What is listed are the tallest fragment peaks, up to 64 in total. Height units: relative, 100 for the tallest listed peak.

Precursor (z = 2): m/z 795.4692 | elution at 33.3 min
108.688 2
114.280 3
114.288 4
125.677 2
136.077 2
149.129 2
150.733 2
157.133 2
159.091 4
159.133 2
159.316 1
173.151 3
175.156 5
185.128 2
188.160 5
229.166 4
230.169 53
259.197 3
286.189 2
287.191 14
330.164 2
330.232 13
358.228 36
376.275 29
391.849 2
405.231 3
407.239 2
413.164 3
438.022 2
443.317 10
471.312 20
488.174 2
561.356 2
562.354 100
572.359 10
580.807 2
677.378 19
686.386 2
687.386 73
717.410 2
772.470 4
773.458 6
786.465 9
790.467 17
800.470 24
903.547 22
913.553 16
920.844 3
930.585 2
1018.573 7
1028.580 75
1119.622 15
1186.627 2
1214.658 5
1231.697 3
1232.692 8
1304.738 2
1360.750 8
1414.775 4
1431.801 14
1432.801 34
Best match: [+229.1629]-GAITDILDWK[+229.1629], probability 0.99
PTMs: a TMT 6/10/11-plex tag on the N-terminus and a TMT 6/10/11-plex tag on K10
Monoisotopic mass: 1588.9230 Da
Matched intensity: 80%
Assigned peaks: 376.275 y1, 562.354 y2, 677.378 y3, 790.467 y4, 903.547 y5, 1018.573 y6, 1119.622 y7, 287.191 b1, 358.228 b2, 471.312 b3, 572.359 b4, 687.386 b5, 800.470 b6, 913.553 b7, 1028.580 b8, 1214.658 b9, 259.197 a1, 330.232 a2, 443.317 a3, 772.470 a6, 786.465 prec-H2O++, 157.133 int. AI-CO, 185.128 int. AI, 330.164 int. ITD, 159.091 W immonium, 230.169 tag ion

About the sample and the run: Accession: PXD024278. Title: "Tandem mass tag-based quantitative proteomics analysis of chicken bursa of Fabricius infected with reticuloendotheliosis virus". The sample originates from Gallus gallus. The sample: strain: specific-pathogen-free chicken; material: bursa of Fabricius; fraction: 5. Digestion of the proteins employed trypsin. Fragmentation was carried out by HCD, with Q Exactive Plus as the instrument.